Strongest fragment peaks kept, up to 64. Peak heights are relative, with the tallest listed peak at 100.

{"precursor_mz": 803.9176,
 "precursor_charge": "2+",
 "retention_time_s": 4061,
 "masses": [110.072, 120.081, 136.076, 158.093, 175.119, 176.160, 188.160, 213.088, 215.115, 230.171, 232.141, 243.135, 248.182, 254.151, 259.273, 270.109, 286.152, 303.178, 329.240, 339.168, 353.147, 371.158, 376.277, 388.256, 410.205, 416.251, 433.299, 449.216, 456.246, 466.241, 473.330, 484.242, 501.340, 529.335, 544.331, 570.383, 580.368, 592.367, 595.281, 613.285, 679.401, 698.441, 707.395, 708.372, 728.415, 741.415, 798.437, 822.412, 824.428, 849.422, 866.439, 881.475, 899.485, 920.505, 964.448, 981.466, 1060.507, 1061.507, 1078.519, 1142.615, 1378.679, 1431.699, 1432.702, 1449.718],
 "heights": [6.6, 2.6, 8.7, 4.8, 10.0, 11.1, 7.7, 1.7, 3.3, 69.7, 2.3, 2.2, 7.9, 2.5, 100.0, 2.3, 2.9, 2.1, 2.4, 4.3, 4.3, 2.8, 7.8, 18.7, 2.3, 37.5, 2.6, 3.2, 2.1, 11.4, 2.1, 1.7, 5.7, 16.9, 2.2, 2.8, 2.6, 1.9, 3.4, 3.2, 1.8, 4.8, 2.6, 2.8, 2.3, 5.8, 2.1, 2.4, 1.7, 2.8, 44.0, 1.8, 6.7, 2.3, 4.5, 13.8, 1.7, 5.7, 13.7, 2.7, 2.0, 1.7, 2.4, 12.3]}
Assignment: [TMT6plex]-WLPDGTIEYAGR - 90%
Mods: a TMT 6/10/11-plex tag on the N-terminus
Chemical formula: C71[13C]4H112N17[15N]O21
Calculated monoisotopic mass: 1605.8354 Da
Mass error: -9.2 ppm
Measured neutral mass: 1605.821 Da
Fragment ions:
- 136.076: imm. Y
- 158.093: y1-NH3
- 175.119: y1
- 213.088: int PD
- 215.115: y2-NH3
- 230.171: tag ion
- 232.141: y2
- 243.135: int IE
- 270.109: int PDG
- 286.152: y3-NH3
- 303.178: y3
- 371.158: int PDGT
- 388.256: a1
- 416.251: b1
- 449.216: y4-NH3
- 466.241: y4
- 484.242: int PDGTI
- 501.340: a2
- 529.335: b2
- 595.281: y5
- 613.285: int PDGTIE
- 708.372: y6
- 741.415: b4
- 798.437: b5
- 866.439: y8
- 881.475: b6-H2O
- 899.485: b6
- 964.448: y9-NH3
- 981.466: y9
- 1060.507: y10-H2O
- 1078.519: y10

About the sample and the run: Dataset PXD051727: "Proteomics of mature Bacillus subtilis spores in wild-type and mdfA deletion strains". Sample from Bacillus subtilis PY79. Enzymatic digestion was performed using trypsin. Tandem mass spectra were obtained on Orbitrap Fusion.